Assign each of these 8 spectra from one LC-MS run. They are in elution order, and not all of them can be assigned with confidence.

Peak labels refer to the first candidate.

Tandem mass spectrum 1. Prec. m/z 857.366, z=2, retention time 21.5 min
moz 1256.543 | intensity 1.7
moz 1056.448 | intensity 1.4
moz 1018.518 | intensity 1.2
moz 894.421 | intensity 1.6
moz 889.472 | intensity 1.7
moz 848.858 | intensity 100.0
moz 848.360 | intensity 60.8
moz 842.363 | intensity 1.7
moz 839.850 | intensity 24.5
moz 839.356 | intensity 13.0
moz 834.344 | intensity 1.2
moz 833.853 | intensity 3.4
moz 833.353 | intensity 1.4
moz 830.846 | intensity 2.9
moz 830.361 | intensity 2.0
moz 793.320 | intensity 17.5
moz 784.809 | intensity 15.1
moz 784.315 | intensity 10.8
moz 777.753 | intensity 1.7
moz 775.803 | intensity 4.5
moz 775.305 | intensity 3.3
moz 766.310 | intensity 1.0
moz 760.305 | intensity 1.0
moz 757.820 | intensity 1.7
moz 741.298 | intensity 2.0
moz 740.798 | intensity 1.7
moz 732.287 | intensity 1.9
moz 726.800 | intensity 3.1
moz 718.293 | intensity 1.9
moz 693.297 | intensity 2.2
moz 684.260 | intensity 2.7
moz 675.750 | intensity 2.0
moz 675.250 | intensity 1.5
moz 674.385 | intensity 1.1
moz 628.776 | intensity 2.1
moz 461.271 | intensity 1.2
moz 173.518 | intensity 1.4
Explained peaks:
- y4, 461.27
- y6 +NV, 674.39
- y8 +QS, 889.47
- y11 +AEE[+37.9469], 1256.54
- y11²⁺, 628.78
- y12²⁺ +E, 693.30
- y13²⁺ +E, 757.82
- precursor-H2O²⁺, 848.36
- precursor-NH3²⁺, 848.86
Interpretation: QAEEAEEQSNVNLSK + a calcium ion in place of two protons (+37.947 Da) (site open)
Reliability: likely, 75%
Close rivals: none close

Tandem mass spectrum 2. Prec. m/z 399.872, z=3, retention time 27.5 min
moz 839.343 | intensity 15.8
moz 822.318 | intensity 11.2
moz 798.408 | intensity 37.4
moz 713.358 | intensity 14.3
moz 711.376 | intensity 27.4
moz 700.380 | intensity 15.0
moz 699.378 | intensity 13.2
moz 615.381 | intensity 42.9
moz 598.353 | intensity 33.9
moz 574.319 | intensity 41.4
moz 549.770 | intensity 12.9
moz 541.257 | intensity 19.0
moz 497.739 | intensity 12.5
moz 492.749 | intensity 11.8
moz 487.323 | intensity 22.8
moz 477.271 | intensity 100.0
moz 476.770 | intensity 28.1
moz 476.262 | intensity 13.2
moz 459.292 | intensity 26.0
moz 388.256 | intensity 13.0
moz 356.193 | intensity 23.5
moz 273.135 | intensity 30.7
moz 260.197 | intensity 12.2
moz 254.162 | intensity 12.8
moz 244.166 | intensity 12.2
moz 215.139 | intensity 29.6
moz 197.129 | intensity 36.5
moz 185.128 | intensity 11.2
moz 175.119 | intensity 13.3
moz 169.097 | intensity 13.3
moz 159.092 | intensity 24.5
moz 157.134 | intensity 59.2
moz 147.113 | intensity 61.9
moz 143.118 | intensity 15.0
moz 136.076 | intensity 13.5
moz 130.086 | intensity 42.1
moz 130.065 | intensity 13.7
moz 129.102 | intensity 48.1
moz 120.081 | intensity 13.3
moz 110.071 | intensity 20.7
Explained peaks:
- y1 +K, 147.11
- y2 +I, 260.20
- y5 +GAA, 459.29
- y6 +N[+0.9840], 574.32
- y7 +H, 711.38
- y7²⁺, 356.19
- y8 +S, 798.41
- y9²⁺ +W, 492.75
- y10²⁺ +N, 549.77
- y1-H2O, 129.10
- y1-NH3, 130.09
- y10-NH3²⁺, 541.26
- imm(H), 110.07
- imm(W), 159.09
Interpretation: VNWSHN[+0.9840]GAAIK
Reliability: near certain, 98%
Close rivals: none close
Modified residues: deamidation on N6

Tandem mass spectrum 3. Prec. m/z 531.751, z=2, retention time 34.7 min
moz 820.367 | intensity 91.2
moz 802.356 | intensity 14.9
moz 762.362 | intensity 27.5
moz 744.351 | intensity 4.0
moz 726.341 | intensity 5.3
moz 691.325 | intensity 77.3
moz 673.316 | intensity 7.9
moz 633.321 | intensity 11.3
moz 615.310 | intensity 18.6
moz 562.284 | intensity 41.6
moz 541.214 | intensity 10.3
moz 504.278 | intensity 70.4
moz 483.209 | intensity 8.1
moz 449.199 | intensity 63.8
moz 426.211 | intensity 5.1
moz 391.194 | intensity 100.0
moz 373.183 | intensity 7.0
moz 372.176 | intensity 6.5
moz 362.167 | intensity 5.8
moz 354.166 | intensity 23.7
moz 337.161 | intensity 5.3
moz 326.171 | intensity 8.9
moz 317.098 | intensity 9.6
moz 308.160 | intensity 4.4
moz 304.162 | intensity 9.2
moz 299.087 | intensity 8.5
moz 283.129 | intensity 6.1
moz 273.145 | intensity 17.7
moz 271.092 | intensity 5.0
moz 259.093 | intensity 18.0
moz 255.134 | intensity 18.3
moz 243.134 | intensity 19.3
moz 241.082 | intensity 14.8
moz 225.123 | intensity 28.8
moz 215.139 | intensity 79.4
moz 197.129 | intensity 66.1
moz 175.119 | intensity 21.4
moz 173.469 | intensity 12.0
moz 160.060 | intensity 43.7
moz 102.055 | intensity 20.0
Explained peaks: none made
Interpretation: unassigned

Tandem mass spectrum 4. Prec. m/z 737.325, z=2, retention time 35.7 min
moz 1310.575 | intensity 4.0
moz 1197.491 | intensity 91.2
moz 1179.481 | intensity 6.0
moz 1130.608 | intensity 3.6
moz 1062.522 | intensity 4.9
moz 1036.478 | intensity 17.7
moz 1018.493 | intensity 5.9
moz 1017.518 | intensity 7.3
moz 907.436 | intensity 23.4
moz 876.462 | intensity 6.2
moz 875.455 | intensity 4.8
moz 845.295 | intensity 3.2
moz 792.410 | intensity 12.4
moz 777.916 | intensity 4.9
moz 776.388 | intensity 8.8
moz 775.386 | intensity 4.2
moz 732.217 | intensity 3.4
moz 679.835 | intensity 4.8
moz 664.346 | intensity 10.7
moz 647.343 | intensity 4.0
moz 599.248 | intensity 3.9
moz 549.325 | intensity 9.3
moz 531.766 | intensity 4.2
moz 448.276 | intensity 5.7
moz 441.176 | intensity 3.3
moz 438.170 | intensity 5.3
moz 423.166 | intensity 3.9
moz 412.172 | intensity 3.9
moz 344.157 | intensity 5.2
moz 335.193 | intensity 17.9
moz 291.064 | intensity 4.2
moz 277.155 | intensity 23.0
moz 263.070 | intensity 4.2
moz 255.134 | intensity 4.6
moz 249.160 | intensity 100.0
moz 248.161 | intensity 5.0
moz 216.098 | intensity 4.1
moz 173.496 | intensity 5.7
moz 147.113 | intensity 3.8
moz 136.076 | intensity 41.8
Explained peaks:
- y1 +K, 147.11
- y2 +T, 248.16
- y3 +S, 335.19
- y4 +I, 448.28
- y5 +T, 549.33
- y6 +D, 664.35
- y7 +Q, 792.41
- y8 +N[+0.9840], 907.44
- y9 +E, 1036.48
- y10 +C[+58.0055], 1197.49
- y10²⁺, 599.25
- y11 +I, 1310.58
- b2 +YI, 277.16
- b3 +C[+58.0055], 438.17
- y7-NH3, 775.39
- y10-H2O, 1179.48
- a2, 249.16
- internal C[+58.0055]E-CO, 263.07
- internal C[+58.0055]E, 291.06
- imm(Y), 136.08
Interpretation: YIC[+58.0055]EN[+0.9840]QDTISTK
Reliability: near certain, 99%
Close rivals: none close
Modified residues: carboxymethylation on C3 and deamidation on N5

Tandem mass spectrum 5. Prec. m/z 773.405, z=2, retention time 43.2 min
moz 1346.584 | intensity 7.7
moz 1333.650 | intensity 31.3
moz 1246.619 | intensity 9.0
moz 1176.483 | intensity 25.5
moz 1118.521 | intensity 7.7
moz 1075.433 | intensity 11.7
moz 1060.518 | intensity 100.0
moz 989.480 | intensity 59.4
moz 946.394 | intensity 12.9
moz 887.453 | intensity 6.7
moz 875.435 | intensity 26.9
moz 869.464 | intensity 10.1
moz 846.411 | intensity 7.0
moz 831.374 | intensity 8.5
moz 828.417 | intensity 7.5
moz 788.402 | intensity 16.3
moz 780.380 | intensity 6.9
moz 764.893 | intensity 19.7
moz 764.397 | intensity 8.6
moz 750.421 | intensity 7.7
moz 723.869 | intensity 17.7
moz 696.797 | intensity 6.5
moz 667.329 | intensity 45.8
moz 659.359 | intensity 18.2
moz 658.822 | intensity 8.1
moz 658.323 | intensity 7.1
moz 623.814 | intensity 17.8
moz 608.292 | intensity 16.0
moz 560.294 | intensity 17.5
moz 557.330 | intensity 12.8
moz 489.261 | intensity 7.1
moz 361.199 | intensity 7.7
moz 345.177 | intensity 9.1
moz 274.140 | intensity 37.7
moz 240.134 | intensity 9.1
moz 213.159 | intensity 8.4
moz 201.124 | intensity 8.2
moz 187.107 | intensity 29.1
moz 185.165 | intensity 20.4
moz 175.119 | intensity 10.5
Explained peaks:
- y1 +R, 175.12
- y2 +W, 361.20
- y3 +Q, 489.26
- y4 +A, 560.29
- y5 +V, 659.36
- y6 +E, 788.40
- y7 +S, 875.44
- y8 +N, 989.48
- y9 +A, 1060.52
- y10 +K[+58.0055], 1246.62
- y10²⁺, 623.81
- y11 +S, 1333.65
- y11²⁺, 667.33
- y12²⁺ +L, 723.87
- b2 +VL, 213.16
- b5 +SK[+58.0055]A, 557.33
- b8 +NSE, 887.45
- y11-H2O²⁺, 658.32
- y11-NH3²⁺, 658.82
- a2, 185.17
- precursor-H2O²⁺, 764.40
- precursor-NH3²⁺, 764.89
- internal LS, 201.12
- internal SK[+58.0055], 274.14
- internal SK[+58.0055]A, 345.18
Interpretation: VLSK[+58.0055]ANSEVAQWR
Reliability: likely, 75%
Close rivals: none close

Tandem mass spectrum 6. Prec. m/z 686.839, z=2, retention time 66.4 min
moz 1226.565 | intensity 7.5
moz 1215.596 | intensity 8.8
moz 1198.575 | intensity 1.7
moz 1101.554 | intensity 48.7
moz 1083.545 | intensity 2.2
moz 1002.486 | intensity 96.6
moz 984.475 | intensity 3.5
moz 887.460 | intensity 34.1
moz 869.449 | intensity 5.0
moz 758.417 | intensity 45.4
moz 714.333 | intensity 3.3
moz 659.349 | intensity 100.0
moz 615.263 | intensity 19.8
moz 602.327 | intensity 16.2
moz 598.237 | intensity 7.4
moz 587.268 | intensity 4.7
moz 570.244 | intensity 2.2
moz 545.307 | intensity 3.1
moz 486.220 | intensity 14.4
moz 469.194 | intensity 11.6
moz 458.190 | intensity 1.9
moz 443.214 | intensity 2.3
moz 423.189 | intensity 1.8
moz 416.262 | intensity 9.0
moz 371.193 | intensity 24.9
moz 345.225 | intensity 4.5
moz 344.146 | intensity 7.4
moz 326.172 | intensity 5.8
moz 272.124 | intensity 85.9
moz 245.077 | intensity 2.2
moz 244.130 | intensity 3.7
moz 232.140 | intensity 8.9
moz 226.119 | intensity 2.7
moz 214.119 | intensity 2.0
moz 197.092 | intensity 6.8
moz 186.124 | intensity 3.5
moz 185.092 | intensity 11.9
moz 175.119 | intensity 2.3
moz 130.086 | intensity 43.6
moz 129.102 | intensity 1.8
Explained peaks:
- y1 +R, 175.12
- y2 +G, 232.14
- y3 +L, 345.23
- b3 +LEQ, 371.19
- b4 +D, 486.22
- b5 +E, 615.26
- b10, 1198.58
- b4-NH3, 469.19
- b5-NH3, 598.24
- a5, 587.27
- internal DE, 245.08
Interpretation: LEQDEEQRLGR
Reliability: toss-up, 55%
Close rivals: none close

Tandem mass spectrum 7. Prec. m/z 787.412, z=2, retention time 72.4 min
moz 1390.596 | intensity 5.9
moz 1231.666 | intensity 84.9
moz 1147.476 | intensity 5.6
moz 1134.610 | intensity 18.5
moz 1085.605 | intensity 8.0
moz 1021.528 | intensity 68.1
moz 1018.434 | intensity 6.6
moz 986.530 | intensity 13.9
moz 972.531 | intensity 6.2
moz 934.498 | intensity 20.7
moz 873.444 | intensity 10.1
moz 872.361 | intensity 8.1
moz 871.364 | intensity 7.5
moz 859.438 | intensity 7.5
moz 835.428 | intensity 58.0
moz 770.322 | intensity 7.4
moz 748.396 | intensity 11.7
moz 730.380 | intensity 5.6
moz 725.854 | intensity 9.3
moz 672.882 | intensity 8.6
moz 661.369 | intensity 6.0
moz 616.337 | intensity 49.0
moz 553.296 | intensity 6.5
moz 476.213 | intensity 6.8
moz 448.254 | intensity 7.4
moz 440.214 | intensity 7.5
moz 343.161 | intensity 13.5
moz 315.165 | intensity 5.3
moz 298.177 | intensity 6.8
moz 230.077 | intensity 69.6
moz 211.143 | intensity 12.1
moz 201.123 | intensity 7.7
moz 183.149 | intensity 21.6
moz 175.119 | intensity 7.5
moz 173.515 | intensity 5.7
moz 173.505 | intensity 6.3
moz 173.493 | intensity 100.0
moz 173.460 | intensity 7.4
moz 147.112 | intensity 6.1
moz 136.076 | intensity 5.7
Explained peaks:
- y1 +R, 175.12
- y4 +SVS, 448.25
- y6 +NV, 661.37
- y7 +S, 748.40
- y8 +S, 835.43
- y9 +V, 934.50
- y10 +S, 1021.53
- y11 +I, 1134.61
- y12 +P, 1231.67
- y12²⁺, 616.34
- y13²⁺ +L, 672.88
- b2 +N[+0.9840]N, 230.08
- b3 +L, 343.16
- b4 +P, 440.21
- b5 +I, 553.30
- y7-H2O, 730.38
- a3, 315.17
- internal LP-CO, 183.15
- internal IS, 201.12
- internal LP, 211.14
- internal PIS, 298.18
Interpretation: N[+0.9840]NLPISVSSNVSVSR
Reliability: toss-up, 55%
Close rivals: NN[+0.9840]LPISVSSNVSVSR, toss-up, 40%
Positional isomers that this scan does not fully resolve.

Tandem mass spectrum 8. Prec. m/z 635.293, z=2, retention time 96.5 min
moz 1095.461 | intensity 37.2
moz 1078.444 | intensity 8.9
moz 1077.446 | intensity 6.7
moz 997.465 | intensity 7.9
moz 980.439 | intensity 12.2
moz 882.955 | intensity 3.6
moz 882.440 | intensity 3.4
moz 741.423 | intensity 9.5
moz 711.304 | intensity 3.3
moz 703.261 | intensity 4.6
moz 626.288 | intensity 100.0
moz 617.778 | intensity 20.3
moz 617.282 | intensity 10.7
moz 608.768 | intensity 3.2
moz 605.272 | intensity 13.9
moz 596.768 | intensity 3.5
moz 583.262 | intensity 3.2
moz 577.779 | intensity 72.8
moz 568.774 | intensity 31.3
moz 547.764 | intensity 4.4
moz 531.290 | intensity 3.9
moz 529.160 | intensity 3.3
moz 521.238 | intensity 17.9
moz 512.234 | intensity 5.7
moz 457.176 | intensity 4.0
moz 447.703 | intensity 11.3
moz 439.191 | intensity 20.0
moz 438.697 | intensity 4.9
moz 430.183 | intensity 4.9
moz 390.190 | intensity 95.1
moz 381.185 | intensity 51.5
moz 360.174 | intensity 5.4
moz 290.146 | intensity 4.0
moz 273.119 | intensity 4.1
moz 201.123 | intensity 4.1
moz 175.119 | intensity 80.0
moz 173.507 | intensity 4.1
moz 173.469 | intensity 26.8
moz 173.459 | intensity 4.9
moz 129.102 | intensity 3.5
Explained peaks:
- y1 +R, 175.12
- y2 +D, 290.15
- y4 +IQ, 531.29
- y6 +PI, 741.42
- y7²⁺ +D[+37.9469], 447.70
- y8²⁺ +F, 521.24
- y9²⁺ +L, 577.78
- b4, 529.16
- b8, 980.44
- b9 +D, 1095.46
- y2-NH3, 273.12
- y7-H2O²⁺, 438.70
- y7-NH3²⁺, 439.19
- y8-H2O²⁺, 512.23
- y9-H2O²⁺, 568.77
- b9-H2O, 1077.45
- b9-NH3, 1078.44
- a2, 201.12
- precursor-H2O²⁺, 626.29
Interpretation: DLFDPIIQDR plus a calcium ion in place of two protons (+37.947 Da), site not determined
Reliability: very likely, 90%
Close rivals: none close

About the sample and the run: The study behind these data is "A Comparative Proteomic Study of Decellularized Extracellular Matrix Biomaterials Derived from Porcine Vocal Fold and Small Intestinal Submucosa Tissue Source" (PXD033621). The sample comes from Sus scrofa. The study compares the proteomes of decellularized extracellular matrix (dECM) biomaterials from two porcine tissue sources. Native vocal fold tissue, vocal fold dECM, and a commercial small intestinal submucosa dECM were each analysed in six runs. Vocal fold dECM made by NaCl lysis, nuclease and isopropanol washes, then cryomilling. Lysates run as a single stacking gel band, reduced with DTT, alkylated with iodoacetic acid, trypsin digested. Nano-LC C18 3 h gradient, Orbitrap Fusion, HCD top speed. Peptides were produced with trypsin as the protease. Measured on Orbitrap Fusion.